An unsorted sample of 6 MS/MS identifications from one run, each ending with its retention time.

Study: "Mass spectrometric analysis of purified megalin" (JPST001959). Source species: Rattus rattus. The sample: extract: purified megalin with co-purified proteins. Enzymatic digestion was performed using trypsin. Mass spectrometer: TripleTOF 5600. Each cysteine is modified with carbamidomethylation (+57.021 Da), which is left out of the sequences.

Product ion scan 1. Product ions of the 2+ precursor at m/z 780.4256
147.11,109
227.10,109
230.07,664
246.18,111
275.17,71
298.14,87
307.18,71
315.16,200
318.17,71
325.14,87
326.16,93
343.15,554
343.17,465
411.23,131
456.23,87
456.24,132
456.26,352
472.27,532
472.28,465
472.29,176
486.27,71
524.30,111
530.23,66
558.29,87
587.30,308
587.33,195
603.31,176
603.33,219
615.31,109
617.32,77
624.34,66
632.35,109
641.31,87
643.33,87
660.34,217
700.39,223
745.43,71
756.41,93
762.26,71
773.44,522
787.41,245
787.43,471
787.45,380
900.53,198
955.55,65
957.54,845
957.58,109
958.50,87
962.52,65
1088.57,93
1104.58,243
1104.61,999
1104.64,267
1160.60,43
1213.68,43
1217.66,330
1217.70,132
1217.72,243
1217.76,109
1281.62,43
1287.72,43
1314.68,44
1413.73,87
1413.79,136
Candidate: DNIIFGISLDPEVK (99%)
What each peak is: y_1 (147.11), b_2 (230.07), y_2 (246.18), a_3 (315.16), b_3-H2O (325.14), b_3 (343.17), b_4 (456.24), y_4 (472.28), y_5 (587.30), b_5 (603.31), b_6 (660.34), y_6 (700.39), y_7 (787.41), y_9 (957.54), b_10 (1088.57), y_10 (1104.58), y_11 (1217.70), b_12 (1314.68), b_13 (1413.73)
RT: 29.6 min

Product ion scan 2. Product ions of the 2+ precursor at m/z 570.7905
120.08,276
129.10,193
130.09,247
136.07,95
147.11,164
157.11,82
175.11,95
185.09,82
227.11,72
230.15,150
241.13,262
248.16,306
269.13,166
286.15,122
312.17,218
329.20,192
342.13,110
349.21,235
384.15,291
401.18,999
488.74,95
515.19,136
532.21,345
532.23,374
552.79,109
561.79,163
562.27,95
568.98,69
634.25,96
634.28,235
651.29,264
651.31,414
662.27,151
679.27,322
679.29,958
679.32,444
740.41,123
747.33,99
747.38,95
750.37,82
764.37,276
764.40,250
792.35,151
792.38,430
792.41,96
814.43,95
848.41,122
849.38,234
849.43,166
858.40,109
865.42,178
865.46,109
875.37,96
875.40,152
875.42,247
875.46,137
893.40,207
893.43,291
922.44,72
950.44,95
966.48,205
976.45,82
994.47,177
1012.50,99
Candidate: REDMFITTK (99%)
What each peak is: F immonium (120.08), y_1-H2O (129.10), y_1-NH3 (130.09), y_1 (147.11), y_2-H2O (230.15), y_2 (248.16), b_2-NH3 (269.13), b_2 (286.15), y_3 (349.21), b_3-NH3 (384.15), b_3 (401.18), b_8-H2O 2+ (488.74), b_4 (532.21), precursor-H2O 2+ (561.79), precursor-NH3 2+ (562.27), b_5-NH3 (662.27), b_5 (679.29), y_6 (740.41), b_6 (792.38), b_7-H2O (875.40), b_7 (893.43), y_8-H2O (966.48), b_8-H2O (976.45), b_8 (994.47)
RT: 15.8 min

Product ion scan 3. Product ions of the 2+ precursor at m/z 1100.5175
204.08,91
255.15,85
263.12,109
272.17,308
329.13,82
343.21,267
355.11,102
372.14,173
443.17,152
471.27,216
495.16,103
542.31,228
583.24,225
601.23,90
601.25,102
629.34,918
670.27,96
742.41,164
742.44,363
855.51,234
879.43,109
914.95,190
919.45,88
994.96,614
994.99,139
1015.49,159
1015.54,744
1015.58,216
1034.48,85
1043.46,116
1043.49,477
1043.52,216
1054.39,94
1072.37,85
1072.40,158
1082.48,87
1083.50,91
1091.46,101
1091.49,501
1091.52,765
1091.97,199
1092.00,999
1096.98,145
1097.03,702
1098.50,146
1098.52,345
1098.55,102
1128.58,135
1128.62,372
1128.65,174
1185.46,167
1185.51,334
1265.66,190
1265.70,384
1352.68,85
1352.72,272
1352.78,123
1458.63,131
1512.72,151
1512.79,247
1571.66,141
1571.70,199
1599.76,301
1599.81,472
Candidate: NPCASASCSHLCLLSAQAPR (99%)
What each peak is: y_2-NH3 (255.15), y_2 (272.17), int(PCA) (329.13), y_3 (343.21), b_3-NH3 (355.11), b_3 (372.14), b_4 (443.17), y_4 (471.27), y_5 (542.31), b_6-H2O (583.24), b_6 (601.23), y_6 (629.34), b_7-H2O (670.27), y_7 (742.41), y_8 (855.51), y_16 2+ (879.43), y_17 2+ (914.95), y_18 2+ (994.96), y_9 (1015.54), y_19-H2O 2+ (1034.48), y_19 2+ (1043.49), b_10-H2O (1054.39), b_10 (1072.40), precursor-H2O 2+ (1091.49), precursor-NH3 2+ (1092.00), y_10 (1128.62), b_11 (1185.46), y_11 (1265.66), y_12 (1352.72), y_13 (1512.72), b_14 (1571.66), y_14 (1599.76)
RT: 18.2 min

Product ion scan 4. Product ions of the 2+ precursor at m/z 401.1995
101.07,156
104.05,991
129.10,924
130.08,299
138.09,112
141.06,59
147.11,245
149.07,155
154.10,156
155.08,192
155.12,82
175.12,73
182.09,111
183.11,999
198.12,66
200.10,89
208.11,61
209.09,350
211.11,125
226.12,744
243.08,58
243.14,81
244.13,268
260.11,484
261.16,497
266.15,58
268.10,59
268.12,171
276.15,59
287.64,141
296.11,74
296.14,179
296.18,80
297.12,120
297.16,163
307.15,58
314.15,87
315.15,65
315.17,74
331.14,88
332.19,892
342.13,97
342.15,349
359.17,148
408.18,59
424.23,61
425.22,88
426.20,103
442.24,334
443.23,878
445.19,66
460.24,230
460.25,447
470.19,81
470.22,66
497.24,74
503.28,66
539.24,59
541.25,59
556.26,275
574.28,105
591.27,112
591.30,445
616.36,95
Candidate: [-17.0265]-QVMQANK (95%)
What each peak is: M immonium (104.05), y_1-H2O (129.10), y_1-NH3 (130.08), y_1 (147.11), a_2 (183.11), int(QA) (200.10), b_2 (211.11), y_2-H2O (243.14), y_2-NH3 (244.13), int(MQ) (260.11), y_2 (261.16), y_5-NH3 2+ (287.64), y_5 2+ (296.14), a_3 (314.15), y_3-NH3 (315.17), int(MQA) (331.14), y_3 (332.19), b_3 (342.15), y_4-H2O (442.24), y_4-NH3 (443.23), int(MQAN) (445.19), y_4 (460.25), b_5 (541.25), y_5 (591.30)
RT: 12.6 min

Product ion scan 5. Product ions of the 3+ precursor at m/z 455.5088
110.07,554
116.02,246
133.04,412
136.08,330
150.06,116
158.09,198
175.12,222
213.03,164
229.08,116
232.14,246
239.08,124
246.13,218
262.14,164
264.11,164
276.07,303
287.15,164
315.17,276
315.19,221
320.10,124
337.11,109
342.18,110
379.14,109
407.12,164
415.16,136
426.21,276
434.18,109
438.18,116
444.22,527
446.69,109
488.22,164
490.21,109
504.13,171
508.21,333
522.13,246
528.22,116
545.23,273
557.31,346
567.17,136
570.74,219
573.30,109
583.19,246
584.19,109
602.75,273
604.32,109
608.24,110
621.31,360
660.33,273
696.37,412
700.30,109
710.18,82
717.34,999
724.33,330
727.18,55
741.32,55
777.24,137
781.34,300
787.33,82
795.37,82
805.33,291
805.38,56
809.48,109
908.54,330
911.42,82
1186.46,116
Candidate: CDNGHCIEM[+15.9949]GR (99%)
What each peak is: H immonium (110.07), a_1 (133.04), y_1-NH3 (158.09), y_1 (175.12), y_2 (232.14), b_2 (276.07), precursor-CH4SO 3+ (434.18), y_4-CH4SO (444.22), y_8 2+ (488.22), y_4-H2O (490.21), y_4 (508.21), y_9 2+ (545.23), y_5-CH4SO (557.31), b_5-NH3 (567.17), b_5 (584.19), y_10 2+ (602.75), y_5 (621.31), y_6-CH4SO (717.34), b_6-NH3 (727.18), y_6 (781.34), y_8-CH4SO (911.42), y_10-H2O (1186.46)
RT: 8.5 min

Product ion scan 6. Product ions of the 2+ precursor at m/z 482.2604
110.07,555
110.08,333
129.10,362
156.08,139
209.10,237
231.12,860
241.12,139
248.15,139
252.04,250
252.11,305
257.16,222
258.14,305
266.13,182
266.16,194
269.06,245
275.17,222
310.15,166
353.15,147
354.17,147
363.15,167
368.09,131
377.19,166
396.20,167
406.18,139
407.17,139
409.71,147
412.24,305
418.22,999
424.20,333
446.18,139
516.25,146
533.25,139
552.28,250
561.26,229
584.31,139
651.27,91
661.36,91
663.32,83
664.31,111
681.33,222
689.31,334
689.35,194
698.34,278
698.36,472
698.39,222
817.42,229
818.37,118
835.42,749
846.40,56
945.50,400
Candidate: KHNTAHQK (99%)
What each peak is: b_2-H2O (248.15), y_2-H2O (257.16), y_2-NH3 (258.14), b_2 (266.16), y_2 (275.17), int(TAH) (310.15), y_3 (412.24), y_7 2+ (418.22), b_5 (552.28), y_5 (584.31), y_6-NH3 (681.33), b_6 (689.35), y_6 (698.36), b_7 (817.42), y_7 (835.42)
RT: 3.6 min